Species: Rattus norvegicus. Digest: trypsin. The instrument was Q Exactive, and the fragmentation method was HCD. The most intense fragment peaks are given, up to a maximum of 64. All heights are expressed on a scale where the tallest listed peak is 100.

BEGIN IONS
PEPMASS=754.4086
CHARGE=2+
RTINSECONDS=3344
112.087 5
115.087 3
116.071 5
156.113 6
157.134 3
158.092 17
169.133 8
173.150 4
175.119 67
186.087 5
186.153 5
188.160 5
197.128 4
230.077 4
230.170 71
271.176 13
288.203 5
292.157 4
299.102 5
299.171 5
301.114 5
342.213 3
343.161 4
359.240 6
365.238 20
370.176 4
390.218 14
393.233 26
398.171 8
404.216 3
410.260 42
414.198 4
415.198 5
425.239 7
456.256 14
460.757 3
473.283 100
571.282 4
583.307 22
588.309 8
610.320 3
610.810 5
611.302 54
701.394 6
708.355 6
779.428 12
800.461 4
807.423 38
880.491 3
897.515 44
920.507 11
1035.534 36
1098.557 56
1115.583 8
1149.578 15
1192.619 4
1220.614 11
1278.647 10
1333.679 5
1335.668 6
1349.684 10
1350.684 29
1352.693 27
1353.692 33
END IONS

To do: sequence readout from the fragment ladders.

For precursor m/z 754.4086 and charge 2+: neutral mass 1506.803 Da.

y ions, from the C-terminus, starting at water plus a proton (19.018):
y1 175.119: +156.101 = R
y2 288.203: +113.084 = L/I
y3 359.240: +71.037 = A
y4 473.283: +114.043 = N
y5 588.309: +115.026 = D
y6 701.394: +113.085 = L/I
y7 800.461: +99.067 = V
y8 897.515: +97.054 = P
y(n) 1115.583: +218.068 = a gap that may be A + M(+15.99), or M + S (this step gives no order)
Step from the final y ion to the whole peptide (MH+): 392.23 = Y with the terminal +229.16

b ions in order from the N-terminus, measured from a proton (1.007):
b1 393.233: +392.226 = Y with the terminal +229.16
b(n) 611.302: +218.069 = a gap that may be A + M(+15.99), or M + S (this step gives no order)
b(n) 708.355: +97.053 = P
b(n) 807.423: +99.068 = V
b(n) 920.507: +113.084 = L/I
b(n) 1035.534: +115.027 = D
b(n) 1149.578: +114.044 = N
b(n) 1220.614: +71.036 = A
From the final b ion to the full peptide (MH+, water subtracted): 269.19 = a gap that may be L/I + R (this step gives no order)

Reading, N- to C-terminus: [TMT6plex]-Y[gap 218.069]PVLDNALR (unresolved stretches are given as masses). L is written for L/I.

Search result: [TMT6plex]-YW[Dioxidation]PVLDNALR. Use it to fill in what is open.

218.069 = W[Dioxidation] (calculated 218.069)
Total: 1506.803 Da calculated, 1506.803 Da from the precursor.

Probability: 0.90
Matched peaks: y1 175.119 | y2 288.203 | y3 359.240 | y4 473.283 | y5 588.309 | y6 701.394 | y7 800.461 | y8 897.515 | y9 1115.583 | b1 393.233 | b2 611.302 | b3 708.355 | b4 807.423 | b5 920.507 | b6 1035.534 | b7 1149.578 | b8 1220.614 | y1-NH3 158.092 | y2-NH3 271.176 | y3-NH3 342.213 | y4-NH3 456.256 | y5-NH3 571.282 | y8-NH3 880.491 | y9-NH3 1098.557 | a1 365.238 | a2 583.307 | a4 779.428 | a8 1192.619 | internal PV-CO 169.133 | internal NA 186.087 | internal PV 197.128 | internal DN 230.077 | internal NAL 299.171 | internal DNA 301.114 | internal LDN 343.161 | internal LDNA 414.198 | internal W[Dioxidation]PV 415.198 | internal PVLD 425.239 | internal PVLDNA 610.320 | immonium R-NH3 112.087 | whole tag 230.170